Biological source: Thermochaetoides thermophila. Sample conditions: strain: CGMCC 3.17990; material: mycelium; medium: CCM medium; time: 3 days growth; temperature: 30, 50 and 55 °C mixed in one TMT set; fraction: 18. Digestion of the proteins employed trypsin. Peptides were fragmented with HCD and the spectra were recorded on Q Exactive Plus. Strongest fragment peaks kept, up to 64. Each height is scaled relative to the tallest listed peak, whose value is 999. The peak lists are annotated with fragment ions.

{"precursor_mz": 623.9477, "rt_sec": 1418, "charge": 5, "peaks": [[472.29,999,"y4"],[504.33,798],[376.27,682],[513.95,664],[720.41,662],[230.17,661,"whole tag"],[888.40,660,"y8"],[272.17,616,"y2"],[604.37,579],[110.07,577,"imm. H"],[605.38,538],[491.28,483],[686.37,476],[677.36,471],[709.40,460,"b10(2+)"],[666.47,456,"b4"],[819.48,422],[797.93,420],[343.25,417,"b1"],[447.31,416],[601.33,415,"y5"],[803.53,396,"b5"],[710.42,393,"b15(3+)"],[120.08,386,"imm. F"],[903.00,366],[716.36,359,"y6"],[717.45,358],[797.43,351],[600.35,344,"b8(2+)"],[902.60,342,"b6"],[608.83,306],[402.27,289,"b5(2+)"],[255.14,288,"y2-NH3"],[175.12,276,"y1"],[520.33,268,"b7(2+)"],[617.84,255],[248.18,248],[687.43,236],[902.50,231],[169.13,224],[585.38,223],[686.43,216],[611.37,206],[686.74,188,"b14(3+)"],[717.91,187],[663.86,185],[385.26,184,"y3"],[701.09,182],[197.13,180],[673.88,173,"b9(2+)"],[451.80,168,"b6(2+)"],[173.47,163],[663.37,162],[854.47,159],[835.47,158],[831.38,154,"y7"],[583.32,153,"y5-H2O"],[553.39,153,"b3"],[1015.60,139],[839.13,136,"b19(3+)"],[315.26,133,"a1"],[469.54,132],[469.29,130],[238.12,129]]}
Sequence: [+229.1629]-LPLIHVHC[+57.0215]FAVK[+229.1629]PSAVGDDESIPR - 99%
Modified residues: a TMT 6/10/11-plex tag on the N-terminus, carbamidomethylation on C8 and a TMT 6/10/11-plex tag on K12 | Error: -1.1 ppm | Intensity explained: 46% | Cleavages seen: 19 of 23 | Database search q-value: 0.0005 | Source protein: tRNA (guanine(37)-N1)-methyltransferase (TRM5, G0SEU7) | Position in protein: 781-804 | Organism: Chaetomium thermophilum | Observed mass: 3114.702 Da | Residues the ladder does not order: P2-L3, V11-S14